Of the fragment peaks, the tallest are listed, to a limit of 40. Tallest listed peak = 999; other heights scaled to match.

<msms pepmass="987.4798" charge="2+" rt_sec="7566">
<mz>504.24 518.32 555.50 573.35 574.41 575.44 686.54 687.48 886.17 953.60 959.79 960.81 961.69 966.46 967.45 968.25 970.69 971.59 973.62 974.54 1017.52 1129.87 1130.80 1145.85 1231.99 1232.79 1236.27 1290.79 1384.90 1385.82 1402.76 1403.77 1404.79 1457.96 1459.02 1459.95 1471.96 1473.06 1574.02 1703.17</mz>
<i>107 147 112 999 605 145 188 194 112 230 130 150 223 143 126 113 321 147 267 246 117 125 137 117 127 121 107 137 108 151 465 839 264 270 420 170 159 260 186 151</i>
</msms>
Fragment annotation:
  573.35 y5+
  686.54 y6+
  959.79 y8+
  1129.87 y10+
  518.32 b4+
  555.50 y5-H2O+
What it could be:
- C(+71.04)VEDPETGLC(+57.02)LLPLTDK (prob. 0.35)
- other (prob. 0.65)
Measured neutral mass: 1972.945 Da

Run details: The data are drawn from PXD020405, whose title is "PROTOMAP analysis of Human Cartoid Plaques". The biological source of the sample is Homo sapiens. Sample details: material: carotid atherosclerotic plaque tissue; clinical group: carotid atherosclerosis; method: SDS-PAGE in-gel tryptic digest, label-free LC-MS/MS; fraction: gel band 1. Peptides were produced with trypsin as the protease. The fragments were produced by CID. Fragment masses are of low resolution, good to about 0.5 m/z.